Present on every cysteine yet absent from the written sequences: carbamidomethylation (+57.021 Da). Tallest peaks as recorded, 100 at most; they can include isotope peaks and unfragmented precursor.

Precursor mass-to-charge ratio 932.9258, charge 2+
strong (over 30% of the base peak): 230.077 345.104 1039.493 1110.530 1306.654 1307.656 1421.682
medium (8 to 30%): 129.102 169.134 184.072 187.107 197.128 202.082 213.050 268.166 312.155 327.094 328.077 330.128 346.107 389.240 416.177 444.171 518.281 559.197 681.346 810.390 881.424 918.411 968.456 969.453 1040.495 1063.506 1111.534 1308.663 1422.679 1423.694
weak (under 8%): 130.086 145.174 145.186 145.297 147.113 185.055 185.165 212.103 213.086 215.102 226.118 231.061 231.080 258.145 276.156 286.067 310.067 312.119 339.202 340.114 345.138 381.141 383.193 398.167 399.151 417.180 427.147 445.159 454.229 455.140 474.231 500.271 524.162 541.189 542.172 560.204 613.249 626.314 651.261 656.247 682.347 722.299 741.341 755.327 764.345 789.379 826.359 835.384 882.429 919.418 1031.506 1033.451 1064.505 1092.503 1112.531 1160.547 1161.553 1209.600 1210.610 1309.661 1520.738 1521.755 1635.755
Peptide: NDDVDPVAASAEYELEK
Posterior probability: 99%
Chemical formula: C79H121N19O33; Theoretical neutral mass: 1863.8374 Da; Precursor mass error: -0.2 ppm; Matched intensity: 85%; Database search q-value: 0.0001; Protein's organism: Mus musculus; Measured neutral mass: 1863.837 Da; Stretches of unproven order: N1-D2
Annotation: 129.102 [y1-H2O], 130.086 [y1-NH3], 147.113 [y1], 169.134 [int(PV-CO)], 187.107 [int(DV-CO)], 197.128 [int(PV)], 202.082 [a2], 213.050 [b2-NH3], 213.086 [int(DP)], 215.102 [int(DV)], 230.077 [b2], 231.061 [int(DD)], 231.080 [b2 13C], 258.145 [y2-H2O], 268.166 [int(PVA)], 276.156 [y2], 312.155 [int(VDP)], 327.094 [b3-H2O], 328.077 [b3-NH3], 330.128 [int(DDV)], 339.202 [int(PVAA)], 345.104 [b3], 346.107 [b3 13C], 383.193 [int(DPVA)], 389.240 [y3], 416.177 [a4], 417.180 [a4 13C], 427.147 [b4-NH3], 444.171 [b4], 445.159 [int(DDVD)], 500.271 [y4-H2O], 518.281 [y4], 541.189 [b5-H2O], 542.172 [b5-NH3], 559.197 [b5], 560.204 [b5 13C], 656.247 [b6], 681.346 [y5], 682.347 [y5 13C], 755.327 [b7], 810.390 [y6], 826.359 [b8], 881.424 [y7], 882.429 [y7 13C], 968.456 [y8], 969.453 [y8 13C], 1039.493 [y9], 1040.495 [y9 13C], 1110.530 [y10], 1111.534 [y10 13C], 1112.531 [y10 13C2], 1209.600 [y11], 1210.610 [y11 13C], 1306.654 [y12], 1307.656 [y12 13C], 1308.663 [y12 13C2], 1309.661 [y12 13C3], 1421.682 [y13], 1422.679 [y13 13C], 1423.694 [y13 13C2], 1520.738 [y14], 1635.755 [y15]

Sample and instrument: Species sampled: Mus musculus. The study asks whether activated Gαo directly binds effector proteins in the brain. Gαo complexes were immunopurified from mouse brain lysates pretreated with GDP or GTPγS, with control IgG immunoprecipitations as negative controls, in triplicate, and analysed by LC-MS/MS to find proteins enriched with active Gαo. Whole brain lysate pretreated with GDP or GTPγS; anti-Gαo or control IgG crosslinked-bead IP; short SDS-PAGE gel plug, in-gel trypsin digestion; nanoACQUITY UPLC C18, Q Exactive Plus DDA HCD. The sample: material: whole brain lysate immunoprecipitate; treatment: control IgG IP; extract: gel plug in-gel tryptic digest. Enzyme used for proteolysis: trypsin. Measured on Q Exactive Plus (HCD).